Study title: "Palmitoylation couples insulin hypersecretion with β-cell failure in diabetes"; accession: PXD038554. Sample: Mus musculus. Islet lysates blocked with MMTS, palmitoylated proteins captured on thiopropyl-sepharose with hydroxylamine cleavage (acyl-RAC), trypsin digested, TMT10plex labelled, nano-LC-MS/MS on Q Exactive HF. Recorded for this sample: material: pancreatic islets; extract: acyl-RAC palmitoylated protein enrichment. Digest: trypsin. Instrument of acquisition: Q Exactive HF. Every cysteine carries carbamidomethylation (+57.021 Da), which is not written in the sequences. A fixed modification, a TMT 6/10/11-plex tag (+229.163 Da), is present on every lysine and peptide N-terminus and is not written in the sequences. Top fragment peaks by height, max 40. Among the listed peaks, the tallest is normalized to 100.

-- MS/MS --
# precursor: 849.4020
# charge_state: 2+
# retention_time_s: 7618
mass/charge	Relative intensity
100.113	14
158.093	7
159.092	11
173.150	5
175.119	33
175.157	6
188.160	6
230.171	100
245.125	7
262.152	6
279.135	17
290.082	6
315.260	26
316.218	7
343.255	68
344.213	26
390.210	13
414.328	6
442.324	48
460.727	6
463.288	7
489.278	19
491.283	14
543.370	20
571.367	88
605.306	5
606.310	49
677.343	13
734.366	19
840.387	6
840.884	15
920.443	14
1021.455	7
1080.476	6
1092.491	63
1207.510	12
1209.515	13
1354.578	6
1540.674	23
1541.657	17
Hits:
- NFDAGWCEVGASR 99%
Modifications: only the fixed ones
Theoretical neutral mass: 1696.7830 Da
Error: +3.8 ppm
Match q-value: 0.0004
From protein: Carboxypeptidase B (Cpb1, B2RS76)
Species: Mus musculus
Precursor neutral mass: 1696.789 Da
Residues whose order the peaks leave open: G10-A11
Annotated peaks: 175.119 (y_1), 262.152 (y_2), 390.210 (y_4), 489.278 (y_5), 1021.455 (y_9), 1092.491 (y_10), 1207.510 (y_11), 1354.578 (y_12), 344.213 (b_1), 491.283 (b_2), 606.310 (b_3), 677.343 (b_4), 734.366 (b_5), 920.443 (b_6), 1080.476 (b_7), 1209.515 (b_8), 158.093 (y_1-NH3), 245.125 (y_2-NH3), 316.218 (a_1), 463.288 (a_2), 840.387 (p-H2O²⁺), 840.884 (p-NH3²⁺), 290.082 (CE internal), 159.092 (immonium W), 230.171 (tag ion)